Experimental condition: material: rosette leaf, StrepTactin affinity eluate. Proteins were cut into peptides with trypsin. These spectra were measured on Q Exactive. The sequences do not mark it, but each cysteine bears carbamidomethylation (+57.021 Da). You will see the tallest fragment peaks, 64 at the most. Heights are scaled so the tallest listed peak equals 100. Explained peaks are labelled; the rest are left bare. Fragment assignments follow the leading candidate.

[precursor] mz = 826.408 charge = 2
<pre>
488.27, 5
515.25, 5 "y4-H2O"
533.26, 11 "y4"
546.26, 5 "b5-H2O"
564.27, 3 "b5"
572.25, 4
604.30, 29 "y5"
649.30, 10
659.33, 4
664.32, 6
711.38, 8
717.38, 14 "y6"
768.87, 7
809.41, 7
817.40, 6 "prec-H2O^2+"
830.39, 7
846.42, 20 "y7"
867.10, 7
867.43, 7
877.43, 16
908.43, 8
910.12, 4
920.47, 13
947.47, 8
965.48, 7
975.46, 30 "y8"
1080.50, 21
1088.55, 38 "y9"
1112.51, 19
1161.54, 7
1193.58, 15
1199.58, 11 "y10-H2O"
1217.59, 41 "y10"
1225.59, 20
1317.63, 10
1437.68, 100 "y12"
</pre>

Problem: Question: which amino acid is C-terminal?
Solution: Lysine (K).

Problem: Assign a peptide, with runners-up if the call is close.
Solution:
* TLGYELEEIAEQEK (secure, 99%)

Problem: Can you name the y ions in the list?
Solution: y4, y5, y6, y7, y8, y9, y10 and y12.

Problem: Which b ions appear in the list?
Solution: b5.

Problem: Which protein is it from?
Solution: Alpha-glucan phosphorylase 2, cytosolic (PHS2, Q9SD76), residues 117 to 130 (shared; other genes: 2).